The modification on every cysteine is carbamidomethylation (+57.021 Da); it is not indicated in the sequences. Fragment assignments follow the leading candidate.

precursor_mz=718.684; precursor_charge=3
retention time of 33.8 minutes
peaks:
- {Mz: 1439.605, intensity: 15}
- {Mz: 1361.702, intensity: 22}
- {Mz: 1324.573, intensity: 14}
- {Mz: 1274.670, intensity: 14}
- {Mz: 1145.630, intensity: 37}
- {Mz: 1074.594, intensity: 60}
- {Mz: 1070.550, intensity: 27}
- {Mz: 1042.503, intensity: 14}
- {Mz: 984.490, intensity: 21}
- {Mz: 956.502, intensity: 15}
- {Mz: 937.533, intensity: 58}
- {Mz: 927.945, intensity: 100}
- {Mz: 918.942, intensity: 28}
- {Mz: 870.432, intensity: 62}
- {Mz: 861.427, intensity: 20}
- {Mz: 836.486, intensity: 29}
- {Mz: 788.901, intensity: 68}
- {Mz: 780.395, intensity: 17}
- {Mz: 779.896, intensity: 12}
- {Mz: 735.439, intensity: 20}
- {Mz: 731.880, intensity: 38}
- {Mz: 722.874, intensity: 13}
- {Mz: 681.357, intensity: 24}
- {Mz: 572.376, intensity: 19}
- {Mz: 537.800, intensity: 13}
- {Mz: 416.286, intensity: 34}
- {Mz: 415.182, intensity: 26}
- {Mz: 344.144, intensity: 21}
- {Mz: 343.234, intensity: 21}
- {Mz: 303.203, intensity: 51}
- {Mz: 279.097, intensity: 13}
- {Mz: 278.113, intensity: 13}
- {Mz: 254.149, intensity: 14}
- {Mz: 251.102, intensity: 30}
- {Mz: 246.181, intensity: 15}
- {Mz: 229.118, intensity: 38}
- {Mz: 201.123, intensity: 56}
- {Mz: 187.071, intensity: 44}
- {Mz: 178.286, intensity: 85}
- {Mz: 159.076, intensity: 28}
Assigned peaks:
246.181  y2
303.203  y3
416.286  y4
572.376  y6
735.439  y7
836.486  y8
937.533  y9
1074.594  y10
537.800  y10^2
1145.630  y11
1274.670  y12
1361.702  y13
681.357  y13^2
731.880  y14^2
788.901  y15^2
870.432  y16^2
927.945  y17^2
984.490  y18^2
187.071  b2
415.182  b4
722.874  y14-H2O^2
779.896  y15-H2O^2
780.395  y15-NH3^2
861.427  y16-H2O^2
918.942  y17-H2O^2
159.076  a2
201.123  internal DI-CO
229.118  internal DI
251.102  internal DY-CO
278.113  internal YN
279.097  internal DY
344.144  internal DID
Ranked matches: {"ADIDYNTSEAHTTYGVIGVK": "99%"}
Chemical formula: C94H144N24O34 | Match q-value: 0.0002 | From protein: Small ribosomal subunit protein uS3 (rpsC, P0A7V5) | Residues: 180-199 | Species: Escherichia coli | Residues whose order the peaks leave open: A1-D2, G15-V16, V19-K20

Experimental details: Source species: Escherichia coli. Experimental condition: run type: fraction series; strain: K12; material: affinity pull-down eluate from cell lysate; genotype: SPA-tagged nusG; treatment: anti-FLAG pull-down, bait NusG; extract: sulfo-SDA crosslinked tryptic peptides, peptide size exclusion fraction; fraction: SEC fraction 08. The protease here was trypsin. Source instrument: Orbitrap Fusion Lumos.